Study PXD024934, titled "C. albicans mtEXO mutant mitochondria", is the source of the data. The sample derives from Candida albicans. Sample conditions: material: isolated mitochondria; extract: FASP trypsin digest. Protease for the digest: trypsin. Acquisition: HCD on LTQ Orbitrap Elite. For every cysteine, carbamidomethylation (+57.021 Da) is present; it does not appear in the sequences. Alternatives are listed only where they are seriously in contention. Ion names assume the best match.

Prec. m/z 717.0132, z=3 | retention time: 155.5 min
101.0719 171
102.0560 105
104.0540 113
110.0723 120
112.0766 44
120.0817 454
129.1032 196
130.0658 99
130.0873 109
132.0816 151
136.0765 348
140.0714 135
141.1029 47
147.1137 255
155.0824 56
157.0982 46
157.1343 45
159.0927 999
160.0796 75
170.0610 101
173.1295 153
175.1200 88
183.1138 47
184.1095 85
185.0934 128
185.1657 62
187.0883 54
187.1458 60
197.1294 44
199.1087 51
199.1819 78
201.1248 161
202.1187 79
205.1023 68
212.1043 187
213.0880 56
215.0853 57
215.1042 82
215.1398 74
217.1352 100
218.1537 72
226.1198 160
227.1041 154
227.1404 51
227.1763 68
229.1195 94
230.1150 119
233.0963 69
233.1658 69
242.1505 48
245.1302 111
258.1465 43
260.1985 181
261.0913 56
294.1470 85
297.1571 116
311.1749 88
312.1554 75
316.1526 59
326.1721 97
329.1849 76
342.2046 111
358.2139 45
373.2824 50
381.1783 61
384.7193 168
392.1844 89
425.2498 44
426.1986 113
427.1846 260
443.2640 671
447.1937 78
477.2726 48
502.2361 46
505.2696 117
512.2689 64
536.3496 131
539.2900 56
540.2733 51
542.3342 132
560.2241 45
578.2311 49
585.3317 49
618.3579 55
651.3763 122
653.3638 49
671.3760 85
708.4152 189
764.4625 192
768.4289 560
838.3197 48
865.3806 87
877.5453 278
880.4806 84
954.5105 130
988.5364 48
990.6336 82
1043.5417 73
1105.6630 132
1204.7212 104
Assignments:
147.1137  y1 +K
218.1537  y2 +A
443.2640  y4 +PQ
542.3342  y5 +V
671.3760  y6 +E
768.4289  y7 +P
384.7193  y7^2
954.5105  y8 +W
233.0963  b2 +MT
447.1937  b4 +VD
578.2311  b5 +M
838.3197  b7 +ME
129.1032  y1-H2O
130.0873  y1-NH3
201.1248  y2-NH3
329.1849  y3-NH3
425.2498  y4-H2O
653.3638  y6-H2O
215.0853  b2-H2O
560.2241  b5-H2O
205.1023  a2
297.1571  int(PQA)
316.1526  int(TVD)
326.1721  int(PEV)
358.2139  int(PFI)
101.0719  Q immonium
102.0560  E immonium
104.0540  M immonium
120.0817  F immonium
159.0927  W immonium
Putative peptide: MTVDMMEPFIWPEVPQAK
Probability correct: 99%
Elemental formula: C98H149N21O27S3 | Calculated mass: 2148.0094 Da | Precursor error: +3.9 ppm | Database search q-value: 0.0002 | From protein: Large ribosomal subunit protein uL23m (MRP20, A0A1D8PCJ1)
Probably co-isolated: QTVDILIDYIIK (2+, m/z 717.42): b2 230.1150, y2 260.1985, y3 373.2824, y4 536.3496, y5 651.3763, y6 764.4625, y7 877.5453, y8 990.6336, y9 1105.6630, y10 1204.7212